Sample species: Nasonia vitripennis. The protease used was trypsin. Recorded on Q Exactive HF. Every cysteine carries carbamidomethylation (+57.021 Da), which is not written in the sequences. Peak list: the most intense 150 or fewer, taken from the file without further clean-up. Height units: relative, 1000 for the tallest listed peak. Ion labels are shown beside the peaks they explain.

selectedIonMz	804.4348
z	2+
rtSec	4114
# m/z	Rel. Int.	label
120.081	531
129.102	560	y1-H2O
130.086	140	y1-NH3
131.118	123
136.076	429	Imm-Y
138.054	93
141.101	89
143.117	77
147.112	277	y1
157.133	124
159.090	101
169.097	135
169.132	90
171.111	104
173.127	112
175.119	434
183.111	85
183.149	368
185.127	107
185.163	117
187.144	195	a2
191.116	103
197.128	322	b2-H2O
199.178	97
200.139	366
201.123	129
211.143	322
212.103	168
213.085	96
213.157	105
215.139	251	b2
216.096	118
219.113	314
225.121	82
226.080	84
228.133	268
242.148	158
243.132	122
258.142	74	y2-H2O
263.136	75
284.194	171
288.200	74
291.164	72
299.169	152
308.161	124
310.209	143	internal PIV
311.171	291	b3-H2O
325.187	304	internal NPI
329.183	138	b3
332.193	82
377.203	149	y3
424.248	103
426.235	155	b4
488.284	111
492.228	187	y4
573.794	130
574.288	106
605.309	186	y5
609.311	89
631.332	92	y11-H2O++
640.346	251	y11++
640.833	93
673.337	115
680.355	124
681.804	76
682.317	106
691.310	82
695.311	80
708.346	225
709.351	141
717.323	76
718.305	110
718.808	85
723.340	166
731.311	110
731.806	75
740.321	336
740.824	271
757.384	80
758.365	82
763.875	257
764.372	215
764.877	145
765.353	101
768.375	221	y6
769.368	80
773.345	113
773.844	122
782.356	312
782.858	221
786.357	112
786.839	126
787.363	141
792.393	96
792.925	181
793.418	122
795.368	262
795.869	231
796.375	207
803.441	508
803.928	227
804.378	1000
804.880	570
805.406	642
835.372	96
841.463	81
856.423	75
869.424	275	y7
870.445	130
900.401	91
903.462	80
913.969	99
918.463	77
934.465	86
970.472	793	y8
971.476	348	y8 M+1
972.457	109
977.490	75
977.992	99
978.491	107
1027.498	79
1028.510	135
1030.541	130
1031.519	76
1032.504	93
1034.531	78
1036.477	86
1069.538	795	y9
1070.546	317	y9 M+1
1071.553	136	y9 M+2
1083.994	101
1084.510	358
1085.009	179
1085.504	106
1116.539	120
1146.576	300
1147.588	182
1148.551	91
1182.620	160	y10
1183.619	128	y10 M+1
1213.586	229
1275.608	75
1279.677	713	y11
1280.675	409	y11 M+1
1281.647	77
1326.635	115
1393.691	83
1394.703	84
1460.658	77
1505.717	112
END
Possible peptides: {"LTNPIVTTYIDTEK": "90%"}
Modifications: none | Elemental formula: C72H118N16O25 | Calculated monoisotopic mass: 1606.8454 Da | Share of listed intensity explained: 31% | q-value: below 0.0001 | Measured neutral mass: 1606.855 Da | Order not shown by the fragments: L1-T2, T12-E13